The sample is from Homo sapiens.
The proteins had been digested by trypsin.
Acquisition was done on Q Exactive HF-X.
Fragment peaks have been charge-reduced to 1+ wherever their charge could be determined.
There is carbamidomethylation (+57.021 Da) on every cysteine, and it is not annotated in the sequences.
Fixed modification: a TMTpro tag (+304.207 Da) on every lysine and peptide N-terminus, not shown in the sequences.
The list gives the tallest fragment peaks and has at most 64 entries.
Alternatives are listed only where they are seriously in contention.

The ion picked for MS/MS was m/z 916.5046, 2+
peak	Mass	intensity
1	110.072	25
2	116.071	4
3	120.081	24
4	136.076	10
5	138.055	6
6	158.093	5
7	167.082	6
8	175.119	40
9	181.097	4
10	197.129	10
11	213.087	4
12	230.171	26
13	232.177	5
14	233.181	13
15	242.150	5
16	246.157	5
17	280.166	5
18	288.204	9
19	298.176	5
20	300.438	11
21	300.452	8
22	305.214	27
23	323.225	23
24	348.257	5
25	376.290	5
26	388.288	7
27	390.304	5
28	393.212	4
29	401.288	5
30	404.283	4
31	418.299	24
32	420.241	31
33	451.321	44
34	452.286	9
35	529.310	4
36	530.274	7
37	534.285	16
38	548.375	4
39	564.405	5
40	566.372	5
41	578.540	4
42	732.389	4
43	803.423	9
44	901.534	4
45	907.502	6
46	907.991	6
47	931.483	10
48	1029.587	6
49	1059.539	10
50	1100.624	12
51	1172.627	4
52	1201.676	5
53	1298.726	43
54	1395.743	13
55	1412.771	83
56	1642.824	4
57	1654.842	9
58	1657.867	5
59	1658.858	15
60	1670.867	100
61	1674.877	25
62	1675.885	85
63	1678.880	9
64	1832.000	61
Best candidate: DNPTAQQIMQLLR - secure, 99%
Modified residues: only the fixed ones
Theoretical neutral mass: 1830.9947 Da
Error: -0.0 ppm
Bond coverage: 11 of 12
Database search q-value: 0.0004
Protein: Golgin subfamily A member 2 (GOLGA2, Q08379)
Neutral mass: 1830.995 Da
Fragment annotation: y1 at 175.119, y2 at 288.204, y3 at 401.288, y7 at 901.534, y8 at 1029.587, y9 at 1100.624, y10 at 1201.676, y11 at 1298.726, y12 at 1412.771, b1 at 420.241, b2 at 534.285, b4 at 732.389, b5 at 803.423, b6 at 931.483, b7 at 1059.539, b8 at 1172.627, y1-NH3 at 158.093, y12-NH3 at 1395.743, prec-H2O^2 at 907.502, prec-NH3^2 at 907.991, prec at 1832.000, cleaved tag at 305.214